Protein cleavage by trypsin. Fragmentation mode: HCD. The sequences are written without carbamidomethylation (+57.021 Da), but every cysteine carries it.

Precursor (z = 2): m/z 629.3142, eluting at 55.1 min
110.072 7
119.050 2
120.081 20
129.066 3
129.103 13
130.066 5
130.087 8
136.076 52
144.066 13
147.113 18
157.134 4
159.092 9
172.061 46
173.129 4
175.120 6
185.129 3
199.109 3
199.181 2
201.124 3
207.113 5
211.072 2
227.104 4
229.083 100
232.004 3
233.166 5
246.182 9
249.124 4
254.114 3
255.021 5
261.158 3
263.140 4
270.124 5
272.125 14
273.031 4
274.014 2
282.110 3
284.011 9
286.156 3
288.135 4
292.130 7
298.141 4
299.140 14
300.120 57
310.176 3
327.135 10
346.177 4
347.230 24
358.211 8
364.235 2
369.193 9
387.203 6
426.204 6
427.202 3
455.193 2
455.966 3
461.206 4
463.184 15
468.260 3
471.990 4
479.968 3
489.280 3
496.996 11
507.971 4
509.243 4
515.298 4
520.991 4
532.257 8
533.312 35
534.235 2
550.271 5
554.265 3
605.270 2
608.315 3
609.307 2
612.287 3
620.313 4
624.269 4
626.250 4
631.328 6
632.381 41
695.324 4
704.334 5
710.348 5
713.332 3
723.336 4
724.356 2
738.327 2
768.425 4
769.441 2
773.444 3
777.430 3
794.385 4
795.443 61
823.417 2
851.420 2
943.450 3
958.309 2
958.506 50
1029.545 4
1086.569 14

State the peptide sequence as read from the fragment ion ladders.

The precursor at m/z 629.3142, charge 2+, has a neutral mass of 1256.614 Da.

y series, read from the C-terminus, starting from water plus a proton (19.018):
y1 147.113: +128.095 = K
y2 246.182: +99.069 = V
y3 347.230: +101.048 = T
y4 533.312: +186.082 = W
y5 632.381: +99.069 = V
y6 795.443: +163.062 = Y
y7 958.506: +163.063 = Y
y8 1029.545: +71.039 = A
y9 1086.569: +57.024 = G
Intact peptide (MH+) less the final y ion: 171.05 = possibly G + N (order not shown)

b fragments, read from the N-terminus, starting with one proton (1.007):
b 172.061: +171.054 = possibly G + N (order not shown)
b 229.083: +57.022 = G
b 300.120: +71.037 = A
b 463.184: +163.064 = Y
b 626.250: +163.066 = Y

From these steps alone: <171.054>GAYYVWTVK.

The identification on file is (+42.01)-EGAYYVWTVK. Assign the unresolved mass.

The gap of 171.054 is (+42.01)-E, calculated 171.053.
Total: 1256.608 Da calculated, 1256.614 Da from the precursor.

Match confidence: 0.99
Ions assigned:
- 129.066: int GA
- 129.103: y1-H2O
- 130.087: y1-NH3
- 136.076: imm(Y)
- 144.066: a1
- 147.113: y1
- 159.092: imm(W)
- 172.061: b1
- 173.129: int TV-CO
- 201.124: int TV
- 211.072: b2-H2O
- 229.083: b2
- 246.182: y2
- 263.140: int YV
- 270.124: int WT-H2O
- 272.125: a3
- 282.110: b3-H2O
- 286.156: int VW
- 288.135: int WT
- 292.130: int GAY
- 299.140: int YY-CO
- 300.120: b3
- 327.135: int YY
- 347.230: y3
- 369.193: int VWT-H2O
- 387.203: int VWT
- 426.204: int YYV
- 455.193: int GAYY
- 463.184: b4
- 515.298: y4-H2O
- 533.312: y4
- 550.271: int YVWT
- 612.287: int YYVW
- 620.313: prec-H2O++
- 626.250: b5
- 632.381: y5
- 777.430: y6-H2O
- 795.443: y6
- 958.506: y7
- 1029.545: y8
- 1086.569: y9